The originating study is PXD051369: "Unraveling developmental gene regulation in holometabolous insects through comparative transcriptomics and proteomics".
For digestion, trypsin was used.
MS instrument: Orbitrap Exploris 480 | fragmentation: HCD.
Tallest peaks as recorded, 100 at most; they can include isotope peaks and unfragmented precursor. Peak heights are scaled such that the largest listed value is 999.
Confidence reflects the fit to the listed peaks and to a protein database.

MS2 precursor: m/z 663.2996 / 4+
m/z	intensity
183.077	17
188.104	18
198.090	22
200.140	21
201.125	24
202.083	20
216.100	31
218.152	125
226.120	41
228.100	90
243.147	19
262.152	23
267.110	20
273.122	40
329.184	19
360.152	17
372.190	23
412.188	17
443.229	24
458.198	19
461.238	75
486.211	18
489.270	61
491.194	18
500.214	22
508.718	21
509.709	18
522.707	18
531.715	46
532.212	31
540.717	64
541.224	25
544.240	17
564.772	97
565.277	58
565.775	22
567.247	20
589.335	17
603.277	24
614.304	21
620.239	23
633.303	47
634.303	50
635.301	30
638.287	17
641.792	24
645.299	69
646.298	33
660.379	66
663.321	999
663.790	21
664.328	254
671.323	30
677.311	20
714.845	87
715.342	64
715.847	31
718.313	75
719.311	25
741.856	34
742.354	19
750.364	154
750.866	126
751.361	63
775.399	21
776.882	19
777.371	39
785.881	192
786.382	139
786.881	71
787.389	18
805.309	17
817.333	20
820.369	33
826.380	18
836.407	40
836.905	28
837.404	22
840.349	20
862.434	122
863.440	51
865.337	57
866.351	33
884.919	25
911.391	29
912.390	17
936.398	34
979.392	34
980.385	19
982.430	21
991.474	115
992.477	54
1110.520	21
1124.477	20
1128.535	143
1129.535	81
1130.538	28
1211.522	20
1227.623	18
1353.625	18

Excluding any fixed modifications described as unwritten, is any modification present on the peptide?
Yes, list oxidation on M8.

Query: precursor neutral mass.
From (m/z − 1.00728) × 4 we get 2649.169 Da.

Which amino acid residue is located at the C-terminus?
Lysine, symbol K.

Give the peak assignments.
218.152 y2; 461.238 y4; 589.335 y5; 660.379 y6; 775.399 y7; 862.434 y8; 991.474 y9; 1128.535 y10; 564.772 y10^2+; 1227.623 y11; 614.304 y11^2+; 671.323 y12^2+; 714.845 y13^2+; 750.364 y14^2+; 785.881 y15^2+; 836.407 y16^2+; 360.152 b4; 603.277 b6; 718.313 b7; 865.337 b8; 979.392 b9; 540.717 b10^2+; 200.140 y2-18; 201.125 y2-17; 329.184 y3-18; 443.229 y4-18; 1110.520 y10-18; 741.856 y14-17^2+; 776.882 y15-18^2+; 777.371 y15-17^2+; 884.919 y17-17^2+; 228.100 b3-18; 531.715 b10-18^2+; 188.104 NT-28 internal; 198.090 NT-18 internal; 202.083 SN internal; 216.100 NT internal; 243.147 NK internal; 267.110 HE internal; 273.122 SAN internal; 372.190 KNE internal; 532.212 b10-18^2+ M+1; 541.224 b10^2+ M+1; 565.277 y10^2+ M+1; 565.775 y10^2+ M+2; 715.342 y13^2+ M+1; 715.847 y13^2+ M+2; 719.311 b7 M+1; 742.354 y14-17^2+ M+1; 750.866 y14^2+ M+1; 751.361 y14^2+ M+2; 786.382 y15^2+ M+1; 786.881 y15^2+ M+2; 787.389 y15^2+ M+3; 836.905 y16^2+ M+1; 837.404 y16^2+ M+2; 863.440 y8 M+1; 992.477 y9 M+1; 1129.535 y10 M+1; 1130.538 y10 M+2

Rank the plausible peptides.
SSANKDDM[Oxidation]NTAASNVHESDAKNEAK - confident

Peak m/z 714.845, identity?
m/z 714.845 is labelled y13^2+, which refers to the last 13 residues (SNVHESDAKNEAK), charge 2+.

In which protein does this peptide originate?
Egg protein 80 (E5EVW0), residues 293 to 317 (shared; other genes: 1).

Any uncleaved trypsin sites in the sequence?
Uncut after K5 and K21; total 2.

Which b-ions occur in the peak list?
b4, b6, b7, b8, b9 and b10.